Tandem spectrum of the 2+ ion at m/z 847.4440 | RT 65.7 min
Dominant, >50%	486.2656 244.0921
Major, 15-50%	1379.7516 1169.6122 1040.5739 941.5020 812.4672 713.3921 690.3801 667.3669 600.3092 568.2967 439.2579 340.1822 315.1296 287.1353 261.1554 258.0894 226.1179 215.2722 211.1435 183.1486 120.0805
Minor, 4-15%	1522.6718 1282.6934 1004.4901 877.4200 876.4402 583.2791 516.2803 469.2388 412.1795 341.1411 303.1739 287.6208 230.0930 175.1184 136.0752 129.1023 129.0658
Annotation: y2 +NK 261.16, y4 +PQ 486.27, y5 +N 600.31, y6 +L 713.39, y7 +V 812.47, y8 +E 941.50, y9 +V 1040.57, y10 +E 1169.61, y11 +L 1282.69, y12 +P 1379.75, y12++ 690.38, b2 +AG 129.07, b3 +D 244.09, b4 +A 315.13, b5 +P 412.18, y1-H2O 129.10, y4-NH3 469.24, y5-NH3 583.28, a4 287.14, internal PL-CO 183.15, internal PL 211.14, internal PQ 226.12, internal PLEV 439.26, internal PLEVE 568.30, internal PLEVEV 667.37
Candidates, best first: {"AGDAPLEVEVLNPQNK": 0.99}
PTMs: none
Theoretical neutral mass: 1692.8683 Da
Mass error: +3.1 ppm
Matched intensity: 76%
Backbone bonds with an ion: 12 of 15
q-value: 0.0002
Precursor neutral mass: 1692.873 Da
Order taken from the database: A1-G2, P13-Q14, N15-K16

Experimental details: Peptides were generated by digestion with trypsin. Mass spectrometer: Q Exactive HF-X. Fragmentation method: HCD.